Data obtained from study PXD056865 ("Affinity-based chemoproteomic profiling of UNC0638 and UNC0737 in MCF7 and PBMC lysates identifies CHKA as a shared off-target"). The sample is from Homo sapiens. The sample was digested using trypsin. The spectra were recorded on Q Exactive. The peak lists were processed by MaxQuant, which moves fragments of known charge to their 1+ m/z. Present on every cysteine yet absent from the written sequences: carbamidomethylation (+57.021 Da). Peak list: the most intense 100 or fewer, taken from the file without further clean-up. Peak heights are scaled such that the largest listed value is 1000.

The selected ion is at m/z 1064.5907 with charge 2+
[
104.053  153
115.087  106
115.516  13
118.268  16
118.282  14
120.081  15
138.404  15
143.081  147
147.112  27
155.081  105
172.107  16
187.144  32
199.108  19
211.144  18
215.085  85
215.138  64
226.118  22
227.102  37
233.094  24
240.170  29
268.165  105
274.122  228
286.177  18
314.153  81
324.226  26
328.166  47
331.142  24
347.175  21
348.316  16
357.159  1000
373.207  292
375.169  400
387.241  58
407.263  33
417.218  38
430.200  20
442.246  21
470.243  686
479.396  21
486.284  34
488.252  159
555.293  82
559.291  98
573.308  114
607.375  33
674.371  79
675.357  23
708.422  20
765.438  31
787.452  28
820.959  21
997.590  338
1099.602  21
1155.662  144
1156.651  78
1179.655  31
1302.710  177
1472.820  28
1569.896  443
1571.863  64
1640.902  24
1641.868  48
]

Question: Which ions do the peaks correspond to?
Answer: 147.112: y1, 373.207: y3, 486.284: y4, 674.371: y6, 787.452: y7, 997.590: y9, 1155.662: y11, 1302.710: y12, 708.422: y13++, 1472.820: y14, 1569.896: y15, 1640.902: y16, 820.959: y16++, 143.081: b1, 274.122: b2, 375.169: b3, 488.252: b4, 559.291: b5, 357.159: b3-H2O, 470.243: b4-H2O, 115.087: a1, 347.175: a3, 155.081: int PG, 187.144: int TI-CO, 199.108: int TP, 211.144: int PL, 215.085: int MT-H2O, 215.138: int TI, 226.118: int APG, 227.102: int PE, 233.094: int MT, 268.165: int PGL, 286.177: int TIA, 324.226: int PLL, 417.218: int MTIA, 104.053: immonium M, 120.081: immonium F

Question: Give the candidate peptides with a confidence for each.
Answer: [Carbamyl]-VMTIAPGLFGTPLLTSLPEK
Probability correct: 90%

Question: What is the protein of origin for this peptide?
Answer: 3-hydroxyacyl-CoA dehydrogenase type-2 (HSD17B10, Q99714), residues 193 to 212.

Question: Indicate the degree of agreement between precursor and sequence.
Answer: Against the calculated m/z of 1064.5898, the error is +0.9 ppm.

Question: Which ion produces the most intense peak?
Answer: That peak, m/z 357.159, is b3-H2O: the first 3 residues (VMT), charge 1+ after loss of water.

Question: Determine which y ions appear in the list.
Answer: y1, y3, y4, y6, y7, y9, y11, y12, y13, y14, y15 and y16.